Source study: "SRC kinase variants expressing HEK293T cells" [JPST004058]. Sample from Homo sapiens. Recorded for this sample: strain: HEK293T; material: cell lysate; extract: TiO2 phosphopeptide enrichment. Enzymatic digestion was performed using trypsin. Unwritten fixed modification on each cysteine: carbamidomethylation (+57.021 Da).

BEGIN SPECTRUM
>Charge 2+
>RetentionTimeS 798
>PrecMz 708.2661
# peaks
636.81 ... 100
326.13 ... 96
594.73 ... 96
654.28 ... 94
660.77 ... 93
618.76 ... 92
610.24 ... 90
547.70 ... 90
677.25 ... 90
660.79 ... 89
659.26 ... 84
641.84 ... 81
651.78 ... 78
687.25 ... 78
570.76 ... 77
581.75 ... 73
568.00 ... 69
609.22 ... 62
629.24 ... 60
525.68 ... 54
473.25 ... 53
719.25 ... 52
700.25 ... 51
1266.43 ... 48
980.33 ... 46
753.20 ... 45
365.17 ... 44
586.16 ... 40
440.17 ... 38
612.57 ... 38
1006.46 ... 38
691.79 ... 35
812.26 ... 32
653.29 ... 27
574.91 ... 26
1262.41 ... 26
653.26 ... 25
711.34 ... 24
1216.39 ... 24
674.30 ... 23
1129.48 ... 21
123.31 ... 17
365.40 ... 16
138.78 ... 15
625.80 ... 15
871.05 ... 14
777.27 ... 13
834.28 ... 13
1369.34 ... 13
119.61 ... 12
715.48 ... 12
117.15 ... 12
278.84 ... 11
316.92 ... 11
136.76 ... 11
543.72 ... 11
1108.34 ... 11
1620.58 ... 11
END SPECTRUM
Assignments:
* 326.13 = b3
* 440.17 = b4
* 812.26 = b6
Putative IDs:
#1 GHMNY(ph)EGPGM(ox)AR (85%)
Modified residues: phosphorylation on Y5 and oxidation on M10
Theoretical neutral mass: 1414.5159 Da
Precursor mass error: +1.2 ppm
Explained intensity: 6%
Backbone bonds with an ion: 3 of 11
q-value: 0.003
Organism: Homo sapiens
Measured neutral mass: 1414.518 Da